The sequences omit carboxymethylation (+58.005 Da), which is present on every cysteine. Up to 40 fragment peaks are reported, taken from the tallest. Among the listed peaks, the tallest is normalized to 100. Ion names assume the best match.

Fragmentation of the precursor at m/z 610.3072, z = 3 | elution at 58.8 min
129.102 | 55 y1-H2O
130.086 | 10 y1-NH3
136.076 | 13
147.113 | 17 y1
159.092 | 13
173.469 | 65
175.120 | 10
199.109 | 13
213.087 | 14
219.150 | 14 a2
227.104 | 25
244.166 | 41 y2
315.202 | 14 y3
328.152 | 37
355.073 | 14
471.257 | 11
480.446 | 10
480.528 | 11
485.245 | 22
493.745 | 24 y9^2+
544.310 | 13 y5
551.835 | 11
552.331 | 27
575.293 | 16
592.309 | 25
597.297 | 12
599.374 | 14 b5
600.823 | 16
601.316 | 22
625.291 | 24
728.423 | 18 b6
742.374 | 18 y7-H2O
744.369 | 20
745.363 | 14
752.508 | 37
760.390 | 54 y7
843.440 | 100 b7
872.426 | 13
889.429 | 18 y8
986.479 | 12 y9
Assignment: VFRPVEDPESEQTAPK
Match confidence: very strong
Modified residues: none
Error: -0.3 ppm
Matched intensity: 46%
Bonds covered: 9 of 15
Protein: Rho GTPase-activating protein 31 (ARHGAP31, Q2M1Z3)
Protein positions: 434-449
Residues the ladder does not order: V1-V5, S10-E11, Q12-T13

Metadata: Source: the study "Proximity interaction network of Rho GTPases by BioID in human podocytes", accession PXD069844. Sample species: Homo sapiens. Sample conditions: material: immortalized podocytes, streptavidin pulldown; treatment: BioID bait Cdc42; genotype: wild type. The proteins underwent trypsin digestion. Run on Orbitrap Fusion.